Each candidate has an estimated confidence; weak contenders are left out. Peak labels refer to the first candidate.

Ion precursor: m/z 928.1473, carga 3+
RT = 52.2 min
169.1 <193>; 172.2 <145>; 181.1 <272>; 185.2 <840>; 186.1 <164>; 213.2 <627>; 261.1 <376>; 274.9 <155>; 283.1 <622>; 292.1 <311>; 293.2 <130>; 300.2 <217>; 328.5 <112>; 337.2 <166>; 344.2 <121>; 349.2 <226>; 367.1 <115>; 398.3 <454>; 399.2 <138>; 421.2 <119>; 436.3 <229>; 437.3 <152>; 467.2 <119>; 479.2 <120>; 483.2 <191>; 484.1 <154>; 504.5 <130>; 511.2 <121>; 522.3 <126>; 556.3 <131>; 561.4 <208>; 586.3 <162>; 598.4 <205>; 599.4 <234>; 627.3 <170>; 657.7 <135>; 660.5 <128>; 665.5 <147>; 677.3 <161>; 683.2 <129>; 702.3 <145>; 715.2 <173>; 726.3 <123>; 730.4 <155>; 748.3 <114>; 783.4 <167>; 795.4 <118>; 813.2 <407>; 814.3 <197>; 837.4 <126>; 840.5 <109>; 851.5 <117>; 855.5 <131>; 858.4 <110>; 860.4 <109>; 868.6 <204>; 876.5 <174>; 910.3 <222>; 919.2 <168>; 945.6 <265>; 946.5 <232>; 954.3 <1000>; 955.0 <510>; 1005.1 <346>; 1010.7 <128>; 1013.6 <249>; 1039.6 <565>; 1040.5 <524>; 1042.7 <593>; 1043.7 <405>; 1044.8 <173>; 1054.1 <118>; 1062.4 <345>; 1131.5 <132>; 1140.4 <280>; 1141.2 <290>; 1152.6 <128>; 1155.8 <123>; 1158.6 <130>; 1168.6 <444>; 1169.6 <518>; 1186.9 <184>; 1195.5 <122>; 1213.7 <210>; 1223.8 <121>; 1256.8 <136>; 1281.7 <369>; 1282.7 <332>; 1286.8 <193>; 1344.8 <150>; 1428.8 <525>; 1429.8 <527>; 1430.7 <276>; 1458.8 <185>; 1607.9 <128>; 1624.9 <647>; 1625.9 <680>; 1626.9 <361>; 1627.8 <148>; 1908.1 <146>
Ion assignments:
261.1 → y_2 +NK
398.3 → y_3 +H
511.2 → y_4 +L
598.4 → y_5 +S
726.3 → y_6 +Q
855.5 → y_7 +Q[Deamidated]
1169.6 → y_10 +EGQ
1282.7 → y_11 +L
1429.8 → y_12 +F
813.2 → y_14(2+) +PV
1908.1 → y_17 +PGQ
954.3 → y_17(2+)
1005.1 → y_18(2+) +T
1062.4 → y_19(2+) +N
1140.4 → y_21(2+) +GV
213.2 → b_2 +VI
561.4 → b_5 +YQG
660.5 → b_6 +V
677.3 → b_13(2+)
1152.6 → y_10-NH3
1607.9 → y_14-H2O
868.6 → y_15-H2O(2+)
945.6 → y_17-H2O(2+)
185.2 → a_2
399.2 → y_3 iso1
1430.7 → y_12 iso1
First choice: VIYQGVNTPGQPVFLEGQQ[Deamidated]QSLHNK
Probability: 0.55
Alternative assignments: VIYQGVNTPGQ[Deamidated]PVFLEGQQQSLHNK [0.15]; VIYQGVNTPGQPVFLEGQ[Deamidated]QQSLHNK [0.10]; VIYQGVNTPGQPVFLEGQQQ[Deamidated]SLHNK [0.05]
The peaks do not settle the modification site.

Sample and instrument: Sample: Homo sapiens. Recorded for this sample: material: skeletal muscle biopsy; clinical group: healthy (no neuromuscular disorder); extract: whole tissue protein lysate, tryptic digest. Digestion of the proteins employed trypsin. Instrument: Orbitrap Fusion Lumos, HCD. Fragment masses are of low resolution, good to about 0.5 m/z.